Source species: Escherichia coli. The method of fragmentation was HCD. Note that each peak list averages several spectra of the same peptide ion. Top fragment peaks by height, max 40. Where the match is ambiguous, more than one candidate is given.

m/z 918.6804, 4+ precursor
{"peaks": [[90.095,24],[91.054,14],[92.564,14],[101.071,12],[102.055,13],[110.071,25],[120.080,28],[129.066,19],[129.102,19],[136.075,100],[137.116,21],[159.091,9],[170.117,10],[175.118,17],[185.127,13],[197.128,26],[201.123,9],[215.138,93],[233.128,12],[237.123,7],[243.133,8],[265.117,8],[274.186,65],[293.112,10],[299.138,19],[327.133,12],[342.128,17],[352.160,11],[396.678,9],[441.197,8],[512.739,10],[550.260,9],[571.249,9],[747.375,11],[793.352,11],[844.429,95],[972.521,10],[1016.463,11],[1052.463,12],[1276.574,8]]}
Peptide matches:
1. EIPDEVHVDPYLCTYYYEINN(deam)QKPPFNDVR: very weak, 30%
2. EIPDEVHVDPYLCTYYYEIN(deam)NQKPPFNDVR: very weak, 30%
3. another sequence or form: weak, 40%
Peak annotations (best match):
imm(Y) 136.075
y(7) 844.429
a(2) 215.138
y(2) 274.186
imm(F) 120.080
imm(H) 110.071
int(YY-CO) 299.138
int(PDE) 342.128
y(1) 175.118
a(1) 102.055
int(YY) 327.133
imm(Q) 101.071
b(9)-H2O 1016.463
y(6) 747.375
int(HVD) 352.160
int(YE) 293.112
y(8) 972.521
int(PPFND) 571.249
b(2) 243.133
int(TY) 265.117
b(11)-H2O 1276.574
int(PDEV) 441.197
int(TY-CO) 237.123